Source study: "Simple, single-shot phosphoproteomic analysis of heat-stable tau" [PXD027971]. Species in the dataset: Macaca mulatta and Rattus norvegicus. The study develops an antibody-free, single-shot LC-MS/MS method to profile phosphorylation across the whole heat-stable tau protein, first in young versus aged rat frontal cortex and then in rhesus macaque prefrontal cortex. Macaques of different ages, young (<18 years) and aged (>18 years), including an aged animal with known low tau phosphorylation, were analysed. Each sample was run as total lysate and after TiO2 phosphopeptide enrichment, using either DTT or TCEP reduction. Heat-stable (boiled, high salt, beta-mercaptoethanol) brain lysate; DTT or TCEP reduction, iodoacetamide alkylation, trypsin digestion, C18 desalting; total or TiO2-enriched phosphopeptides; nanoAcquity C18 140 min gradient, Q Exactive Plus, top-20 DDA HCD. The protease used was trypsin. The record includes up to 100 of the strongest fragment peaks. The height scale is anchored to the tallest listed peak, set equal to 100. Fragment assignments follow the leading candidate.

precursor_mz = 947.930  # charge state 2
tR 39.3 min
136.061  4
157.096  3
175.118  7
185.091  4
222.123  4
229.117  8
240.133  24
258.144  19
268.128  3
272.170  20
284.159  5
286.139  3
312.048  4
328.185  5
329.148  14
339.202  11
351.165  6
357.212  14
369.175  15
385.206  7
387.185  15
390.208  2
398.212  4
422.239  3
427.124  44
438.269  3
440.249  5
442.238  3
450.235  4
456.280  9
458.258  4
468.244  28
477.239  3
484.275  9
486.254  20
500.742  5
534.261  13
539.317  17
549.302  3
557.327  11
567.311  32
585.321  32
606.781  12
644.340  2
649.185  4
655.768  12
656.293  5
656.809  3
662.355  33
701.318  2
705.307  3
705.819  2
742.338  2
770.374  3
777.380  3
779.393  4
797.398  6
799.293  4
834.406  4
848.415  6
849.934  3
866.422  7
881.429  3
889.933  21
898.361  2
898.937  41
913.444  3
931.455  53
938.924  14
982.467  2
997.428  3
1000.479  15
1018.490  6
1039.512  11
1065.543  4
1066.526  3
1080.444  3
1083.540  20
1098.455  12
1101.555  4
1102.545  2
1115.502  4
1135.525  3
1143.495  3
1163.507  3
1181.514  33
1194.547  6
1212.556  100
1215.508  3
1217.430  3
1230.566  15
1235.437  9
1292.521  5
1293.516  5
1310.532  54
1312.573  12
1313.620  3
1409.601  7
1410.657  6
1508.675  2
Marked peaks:
175.118,y1+ +R
390.208,y3+ +TN
477.239,y4+ +S
534.261,y5+ +G
662.355,y6+ +K
777.380,y7+ +D
834.406,y8+ +G
931.455,y9+ +P
1098.455,y10+ +S[+79.9663]
1310.532,y12+ +PD
655.768,y12++
1409.601,y13+ +V
705.307,y13++
1508.675,y14+ +V
258.144,b2+ +EK
387.185,b3+ +E
486.254,b4+ +V
585.321,b5+ +V
797.398,b7+ +PD
644.340,y6-H2O+
913.444,y9-H2O+
1000.479,y10-H3PO4+
1080.444,y10-H2O+
500.742,y10-H3PO4++
1115.502,y11-H3PO4+
1212.556,y12-H3PO4+
1292.521,y12-H2O+
1293.516,y12-NH3+
606.781,y12-H3PO4++
770.374,y15-H3PO4++
240.133,b2-H2O+
369.175,b3-H2O+
468.244,b4-H2O+
567.311,b5-H2O+
779.393,b7-H2O+
866.422,b8-H3PO4+
1135.525,b11-H3PO4+
458.258,a4+
557.327,a5+
898.937,prec-H3PO4++
938.924,prec-H2O++
229.117,internal EV
328.185,internal EVV
339.202,internal KEV-H2O
357.212,internal KEV
456.280,internal KEVV
649.185,internal PDS[+79.9663]PGD
Best candidate: EKEVVPDS[+79.9663]PGDKGSTNR
Estimated probability: 0.99
Modified residues: phosphorylation on S8; Formula: C74H124N23O33P; Monoisotopic mass: 1893.8470 Da; Explained intensity: 65%; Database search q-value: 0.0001